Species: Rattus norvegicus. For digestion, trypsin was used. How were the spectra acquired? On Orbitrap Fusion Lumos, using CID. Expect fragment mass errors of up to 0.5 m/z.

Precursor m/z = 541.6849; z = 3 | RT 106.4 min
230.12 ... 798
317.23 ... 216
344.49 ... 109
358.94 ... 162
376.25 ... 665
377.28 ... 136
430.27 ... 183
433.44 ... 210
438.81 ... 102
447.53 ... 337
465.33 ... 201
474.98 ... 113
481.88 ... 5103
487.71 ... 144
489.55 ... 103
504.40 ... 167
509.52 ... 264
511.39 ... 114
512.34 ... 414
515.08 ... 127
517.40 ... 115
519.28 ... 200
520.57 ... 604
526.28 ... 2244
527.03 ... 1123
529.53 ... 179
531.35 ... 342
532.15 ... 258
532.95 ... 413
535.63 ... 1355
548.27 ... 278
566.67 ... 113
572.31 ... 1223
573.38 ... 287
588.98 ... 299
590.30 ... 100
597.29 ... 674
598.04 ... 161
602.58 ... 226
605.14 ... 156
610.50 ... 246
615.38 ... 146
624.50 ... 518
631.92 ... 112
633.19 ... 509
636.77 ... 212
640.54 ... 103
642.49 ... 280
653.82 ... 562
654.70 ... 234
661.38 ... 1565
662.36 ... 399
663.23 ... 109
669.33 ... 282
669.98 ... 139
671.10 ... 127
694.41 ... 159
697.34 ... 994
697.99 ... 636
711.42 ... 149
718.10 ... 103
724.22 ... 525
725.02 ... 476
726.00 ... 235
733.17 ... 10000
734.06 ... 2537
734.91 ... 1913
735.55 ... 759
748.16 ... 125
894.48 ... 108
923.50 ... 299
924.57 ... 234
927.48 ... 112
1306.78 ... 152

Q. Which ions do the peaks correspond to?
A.
376.25	y1 +K[+229.1629]
572.31	y3 +PV
465.33	y4²⁺ +K[+229.1629]
597.29	y6²⁺ +TY
653.82	y7²⁺ +I
317.23	b1 +[+229.1629]-S
531.35	b3 +IT
526.28	b5²⁺ +YK[+229.1629]
624.50	b7²⁺ +PV
535.63	p-H2O³⁺
377.28	y1 isotope
573.38	y3 isotope

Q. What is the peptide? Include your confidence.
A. [+229.1629]-SITYK[+229.1629]PVK[+229.1629]
Confidence in the match: 0.99